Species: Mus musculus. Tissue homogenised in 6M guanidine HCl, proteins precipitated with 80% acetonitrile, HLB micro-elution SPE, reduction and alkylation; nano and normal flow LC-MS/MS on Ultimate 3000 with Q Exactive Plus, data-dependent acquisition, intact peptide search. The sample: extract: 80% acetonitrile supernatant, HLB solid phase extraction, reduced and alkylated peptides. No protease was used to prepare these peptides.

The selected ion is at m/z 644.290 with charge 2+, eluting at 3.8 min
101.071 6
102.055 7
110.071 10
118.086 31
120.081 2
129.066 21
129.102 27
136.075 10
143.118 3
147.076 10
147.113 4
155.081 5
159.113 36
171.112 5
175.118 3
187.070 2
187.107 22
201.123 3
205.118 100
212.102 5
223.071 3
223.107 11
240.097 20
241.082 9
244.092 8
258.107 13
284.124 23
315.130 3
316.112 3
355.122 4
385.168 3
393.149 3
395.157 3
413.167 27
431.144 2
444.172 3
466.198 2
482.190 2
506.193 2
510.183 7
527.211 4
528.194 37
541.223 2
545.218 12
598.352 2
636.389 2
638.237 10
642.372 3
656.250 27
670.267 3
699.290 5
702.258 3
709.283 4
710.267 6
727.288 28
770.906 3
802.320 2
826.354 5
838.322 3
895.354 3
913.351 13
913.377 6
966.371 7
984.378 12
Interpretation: EQPGEEDQAVSV 0.99
Modifications: none | Monoisotopic mass: 1286.5626 Da | Residues the ladder does not order: E1-Q2, P3-E5, D7-Q8
Interpreted peaks:
y2 205.118
internal PGEED 528.194
y1 118.086
internal PGEE 413.167
internal PGEEDQ 656.250
internal PGE 284.124
y2-H2O 187.107
b2-H2O 240.097
b2 258.107
b8 913.351
b9 984.378
b2-NH3 241.082
b9-H2O 966.371
a1 102.055
imm. Q 101.071
b4-NH3 395.157
internal DQA 315.130
internal EDQA 444.172
b6 670.267
internal GEE 316.112
b5 541.223